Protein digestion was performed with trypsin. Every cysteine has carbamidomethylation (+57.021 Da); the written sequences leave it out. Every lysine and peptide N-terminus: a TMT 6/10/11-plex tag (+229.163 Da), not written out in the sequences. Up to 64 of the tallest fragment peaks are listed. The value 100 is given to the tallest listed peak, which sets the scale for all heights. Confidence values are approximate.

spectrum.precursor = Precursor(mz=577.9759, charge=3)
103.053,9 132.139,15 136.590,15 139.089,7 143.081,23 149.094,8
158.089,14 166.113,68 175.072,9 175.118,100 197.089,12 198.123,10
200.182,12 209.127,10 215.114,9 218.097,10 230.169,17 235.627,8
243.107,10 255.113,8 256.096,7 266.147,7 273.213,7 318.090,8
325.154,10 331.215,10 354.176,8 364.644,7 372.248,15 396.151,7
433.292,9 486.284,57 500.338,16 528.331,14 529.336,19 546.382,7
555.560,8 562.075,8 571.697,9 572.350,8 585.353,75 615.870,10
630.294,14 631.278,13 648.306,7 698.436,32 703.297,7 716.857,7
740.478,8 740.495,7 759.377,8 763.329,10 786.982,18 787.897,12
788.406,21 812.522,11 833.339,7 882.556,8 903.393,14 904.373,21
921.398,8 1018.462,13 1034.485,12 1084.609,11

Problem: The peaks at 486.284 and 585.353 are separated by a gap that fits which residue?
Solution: The gap comes to 99.069. The residue that fits is valine (V), residue mass 99.068.

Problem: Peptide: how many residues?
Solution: Residues: 14.

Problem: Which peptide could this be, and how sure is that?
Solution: AANVLLASDDSDRR
Confidence: confident, 99%
Also possible: none close

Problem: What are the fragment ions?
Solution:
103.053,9 [unknown] 132.139,15 [unknown] 136.590,15 [unknown] 139.089,7 [unknown] 143.081,23 [unknown] 149.094,8 [unknown]
158.089,14 [y1-NH3] 166.113,68 [y2++] 175.072,9 [unknown] 175.118,100 [y1] 197.089,12 [unknown] 198.123,10 [unknown]
200.182,12 [unknown] 209.127,10 [unknown] 215.114,9 [y3-NH3++] 218.097,10 [unknown] 230.169,17 [whole tag] 235.627,8 [unknown]
243.107,10 [unknown] 255.113,8 [unknown] 256.096,7 [unknown] 266.147,7 [unknown] 273.213,7 [a1] 318.090,8 [int. SDD]
325.154,10 [unknown] 331.215,10 [y2] 354.176,8 [unknown] 364.644,7 [unknown] 372.248,15 [unknown] 396.151,7 [unknown]
433.292,9 [unknown] 486.284,57 [b3] 500.338,16 [unknown] 528.331,14 [unknown] 529.336,19 [unknown] 546.382,7 [unknown]
555.560,8 [unknown] 562.075,8 [unknown] 571.697,9 [unknown] 572.350,8 [unknown] 585.353,75 [b4] 615.870,10 [unknown]
630.294,14 [y5-H2O] 631.278,13 [y5-NH3] 648.306,7 [y5] 698.436,32 [b5] 703.297,7 [unknown] 716.857,7 [unknown]
740.478,8 [unknown] 740.495,7 [unknown] 759.377,8 [unknown] 763.329,10 [y6] 786.982,18 [unknown] 787.897,12 [unknown]
788.406,21 [unknown] 812.522,11 [unknown] 833.339,7 [y7-NH3] 882.556,8 [b7] 903.393,14 [y8-H2O] 904.373,21 [y8-NH3]
921.398,8 [y8] 1018.462,13 [unknown] 1034.485,12 [y9] 1084.609,11 [b9]

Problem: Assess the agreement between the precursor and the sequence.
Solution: We calculate m/z 577.9777, so the error is -3.2 ppm.

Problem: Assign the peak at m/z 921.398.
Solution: The peak at m/z 921.398 is the ion y8, which here means the last 8 residues (ASDDSDRR), charge 1+.

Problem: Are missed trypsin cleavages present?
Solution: 1 (after R13).